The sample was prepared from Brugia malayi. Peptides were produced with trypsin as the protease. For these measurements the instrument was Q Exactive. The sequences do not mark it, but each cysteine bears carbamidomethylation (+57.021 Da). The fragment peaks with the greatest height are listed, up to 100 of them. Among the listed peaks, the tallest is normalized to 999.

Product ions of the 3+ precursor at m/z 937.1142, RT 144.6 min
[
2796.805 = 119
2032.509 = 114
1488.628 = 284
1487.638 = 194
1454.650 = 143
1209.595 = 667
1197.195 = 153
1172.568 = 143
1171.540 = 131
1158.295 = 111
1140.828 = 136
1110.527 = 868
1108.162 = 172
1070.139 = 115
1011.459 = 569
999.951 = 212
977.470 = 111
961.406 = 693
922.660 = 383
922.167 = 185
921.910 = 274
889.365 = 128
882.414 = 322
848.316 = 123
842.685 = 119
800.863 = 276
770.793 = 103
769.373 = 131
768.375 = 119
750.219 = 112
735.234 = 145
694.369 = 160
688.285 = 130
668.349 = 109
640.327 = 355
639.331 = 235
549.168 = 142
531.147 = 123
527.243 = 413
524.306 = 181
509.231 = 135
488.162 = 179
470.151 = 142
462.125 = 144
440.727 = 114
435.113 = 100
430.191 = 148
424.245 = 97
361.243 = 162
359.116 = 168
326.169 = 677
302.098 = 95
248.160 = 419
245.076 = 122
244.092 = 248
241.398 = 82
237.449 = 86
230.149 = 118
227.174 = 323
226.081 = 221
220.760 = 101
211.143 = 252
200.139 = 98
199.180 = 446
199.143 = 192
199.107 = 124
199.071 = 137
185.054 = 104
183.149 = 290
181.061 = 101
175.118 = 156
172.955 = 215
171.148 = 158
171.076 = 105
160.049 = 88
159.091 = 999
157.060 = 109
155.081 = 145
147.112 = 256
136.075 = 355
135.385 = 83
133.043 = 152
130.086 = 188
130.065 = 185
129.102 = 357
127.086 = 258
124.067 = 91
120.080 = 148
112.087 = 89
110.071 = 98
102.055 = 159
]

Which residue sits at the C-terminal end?
Lysine, written K.

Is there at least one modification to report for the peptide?
No, none to report.

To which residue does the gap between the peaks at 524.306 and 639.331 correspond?
Here the gap is 115.025, a match for aspartate (D) with its residue mass of 115.027.

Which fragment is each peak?
y1 = 147.112 | y2 = 248.160 | y3 = 361.243 | y4 = 524.306 | y5 = 639.331 | y6 = 768.375 | y7 = 882.414 | y8 = 1011.459 | y9 = 1110.527 | y10 = 1209.595 | b2 = 227.174 | b8 = 961.406 | b10 = 1171.540 | b13 = 1487.638 | y1-H2O = 129.102 | y1-NH3 = 130.086 | y2-H2O = 230.149 | a2 = 199.180 | DGE internal = 302.098 | PLD internal = 326.169 | NED internal = 359.116 | LDSN internal = 430.191 | CDGE internal = 462.125 | ENED internal = 488.162 | PLDSN internal = 527.243 | PLDSNI internal = 640.327 | Imm-E = 102.055 | Imm-C(cam) = 133.043 | Imm-Y = 136.075 | Imm-W = 159.091

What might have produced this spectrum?
  IIWSCDGEPLDSNIVVENEDYITK, 99%